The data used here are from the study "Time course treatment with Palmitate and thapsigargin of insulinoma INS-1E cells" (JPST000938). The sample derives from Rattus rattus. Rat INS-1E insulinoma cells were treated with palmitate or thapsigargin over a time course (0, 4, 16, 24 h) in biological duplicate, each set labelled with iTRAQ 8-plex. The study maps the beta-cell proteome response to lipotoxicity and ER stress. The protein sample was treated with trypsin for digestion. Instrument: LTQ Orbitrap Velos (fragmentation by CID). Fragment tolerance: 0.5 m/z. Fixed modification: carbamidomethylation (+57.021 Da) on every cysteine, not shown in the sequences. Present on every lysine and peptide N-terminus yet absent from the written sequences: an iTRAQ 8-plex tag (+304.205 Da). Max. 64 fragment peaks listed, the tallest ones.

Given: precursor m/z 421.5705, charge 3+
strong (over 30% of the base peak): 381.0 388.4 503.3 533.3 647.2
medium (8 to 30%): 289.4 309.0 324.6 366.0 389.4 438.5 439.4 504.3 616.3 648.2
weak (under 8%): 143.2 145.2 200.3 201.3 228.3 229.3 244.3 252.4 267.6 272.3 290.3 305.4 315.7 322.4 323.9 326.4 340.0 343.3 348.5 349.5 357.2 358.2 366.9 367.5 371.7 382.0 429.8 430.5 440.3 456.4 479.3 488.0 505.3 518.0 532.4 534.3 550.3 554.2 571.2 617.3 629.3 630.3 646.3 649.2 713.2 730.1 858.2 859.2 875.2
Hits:
* DINLDVNR | likely
* IDNLDVNR | long shot
Different peptides fit this precursor.
Measured neutral mass: 1261.690 Da
Matched peaks (first sequence):
- y2, 289.4
- y5^2+, 309.0
- y6^2+, 366.0
- b4^2+, 381.0
- y3, 388.4
- y3 iso1, 389.4
- b5^2+, 438.5
- b6^2+, 488.0
- y4, 503.3
- y4 iso1, 504.3
- b2, 533.3
- b2 iso1, 534.3
- y5, 616.3
- y5 iso1, 617.3
- b3, 647.2
- b3 iso1, 648.2